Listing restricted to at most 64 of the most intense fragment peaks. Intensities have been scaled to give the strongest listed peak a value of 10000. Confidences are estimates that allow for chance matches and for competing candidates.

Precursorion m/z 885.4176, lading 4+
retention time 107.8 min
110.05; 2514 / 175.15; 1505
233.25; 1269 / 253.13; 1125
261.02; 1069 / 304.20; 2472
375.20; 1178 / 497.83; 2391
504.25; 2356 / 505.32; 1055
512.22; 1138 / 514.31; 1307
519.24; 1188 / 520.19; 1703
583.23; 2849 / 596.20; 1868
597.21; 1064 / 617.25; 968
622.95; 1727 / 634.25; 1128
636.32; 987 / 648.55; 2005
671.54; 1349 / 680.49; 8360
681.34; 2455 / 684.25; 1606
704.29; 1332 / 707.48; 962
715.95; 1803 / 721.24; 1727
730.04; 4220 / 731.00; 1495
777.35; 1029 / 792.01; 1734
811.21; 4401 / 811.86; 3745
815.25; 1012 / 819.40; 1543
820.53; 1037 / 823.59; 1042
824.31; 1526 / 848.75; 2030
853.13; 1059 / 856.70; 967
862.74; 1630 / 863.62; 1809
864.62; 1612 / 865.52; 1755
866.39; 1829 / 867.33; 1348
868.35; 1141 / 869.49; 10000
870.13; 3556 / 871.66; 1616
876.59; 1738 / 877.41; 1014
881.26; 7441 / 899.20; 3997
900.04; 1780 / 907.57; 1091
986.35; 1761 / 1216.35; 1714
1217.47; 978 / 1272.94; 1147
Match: M[Oxidation]LNHAPSVQIHDVPADLLTYDRTDEADAEER as its M+1 isotope
ID confidence: 0.75
Next best: none
Precursor neutral mass: 3537.641 Da (M+1 peak)
Explained peaks: {"b12++": 680.49, "y21+++": 811.21, "b13++": 730.04, "y15++": 899.20, "b5+": 583.23, "imm(H)": 110.05, "y2+": 304.20, "b9++": 497.83, "y4+": 504.25, "b8+": 866.39, "b11++": 622.95, "y21++": 1216.35, "b16++": 871.66, "y7+": 819.40, "y1+": 175.15, "b3+": 375.20, "y22++": 1272.94, "b4+": 512.22, "b2+": 261.02, "y4+ M+1": 505.32, "y7+ M+1": 820.53}

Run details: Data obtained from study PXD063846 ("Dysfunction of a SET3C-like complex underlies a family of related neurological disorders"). The sample was obtained from Mus musculus. Peptides were generated by digestion with trypsin. Fragmentation: HCD. Fragments were measured at unit resolution, so match them within 0.5 m/z.